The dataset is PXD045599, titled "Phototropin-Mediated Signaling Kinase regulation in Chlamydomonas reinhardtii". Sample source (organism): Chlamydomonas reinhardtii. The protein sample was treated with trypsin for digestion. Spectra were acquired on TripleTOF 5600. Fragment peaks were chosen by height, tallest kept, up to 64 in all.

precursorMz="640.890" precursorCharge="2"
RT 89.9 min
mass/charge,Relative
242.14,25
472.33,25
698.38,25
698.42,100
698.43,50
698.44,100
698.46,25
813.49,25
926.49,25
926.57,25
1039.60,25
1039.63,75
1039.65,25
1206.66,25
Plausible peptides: {"LQLLDPEALLR": "90%"}
Calculated mass: 1279.7500 Da
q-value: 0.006
From protein: Uncharacterized protein (CHLRE_07g325730v5, A0A2K3DJF5)
Protein positions: 892-902
Precursor neutral mass: 1279.765 Da
Fragment assignments: 472.33 y4; 698.42 y6; 1039.60 y9